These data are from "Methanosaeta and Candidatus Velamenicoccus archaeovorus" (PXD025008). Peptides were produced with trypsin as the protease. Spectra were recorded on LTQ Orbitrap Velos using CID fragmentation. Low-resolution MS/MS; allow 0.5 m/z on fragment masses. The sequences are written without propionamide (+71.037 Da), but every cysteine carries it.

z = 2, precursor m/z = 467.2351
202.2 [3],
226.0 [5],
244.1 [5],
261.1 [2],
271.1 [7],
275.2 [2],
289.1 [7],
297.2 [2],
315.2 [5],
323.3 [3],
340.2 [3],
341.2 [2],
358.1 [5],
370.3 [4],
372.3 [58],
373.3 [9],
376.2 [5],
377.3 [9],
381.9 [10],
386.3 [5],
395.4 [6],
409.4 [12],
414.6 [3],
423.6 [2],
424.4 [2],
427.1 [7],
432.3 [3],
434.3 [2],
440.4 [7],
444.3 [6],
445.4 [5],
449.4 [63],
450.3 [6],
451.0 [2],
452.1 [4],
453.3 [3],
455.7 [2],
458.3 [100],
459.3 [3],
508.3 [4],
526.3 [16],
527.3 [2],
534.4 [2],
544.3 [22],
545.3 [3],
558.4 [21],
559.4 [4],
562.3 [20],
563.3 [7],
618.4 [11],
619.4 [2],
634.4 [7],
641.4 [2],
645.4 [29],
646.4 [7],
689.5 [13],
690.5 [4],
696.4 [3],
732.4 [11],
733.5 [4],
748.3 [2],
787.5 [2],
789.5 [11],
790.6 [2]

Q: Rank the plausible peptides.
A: SGGSSSVPGAK (99%)

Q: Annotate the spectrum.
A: [(275.2, "y3"), (372.3, "y4"), (558.4, "y6"), (645.4, "y7"), (732.4, "y8"), (789.5, "y9"), (202.2, "b3"), (289.1, "b4"), (376.2, "b5"), (562.3, "b7"), (787.5, "b10"), (544.3, "b7-H2O"), (641.4, "b8-H2O"), (261.1, "a4"), (458.3, "precursor-H2O 2+"), (373.3, "y4 13C"), (545.3, "b7-H2O 13C"), (559.4, "y6 13C"), (563.3, "b7 13C"), (646.4, "y7 13C"), (733.5, "y8 13C"), (790.6, "y9 13C")]

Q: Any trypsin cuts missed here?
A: None present.

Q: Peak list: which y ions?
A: y3, y4, y6, y7, y8 and y9.

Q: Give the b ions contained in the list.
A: b3, b4, b5, b7 and b10.

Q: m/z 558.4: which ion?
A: m/z 558.4 is due to y6, that is, the last 6 residues (SVPGAK), charge 1+.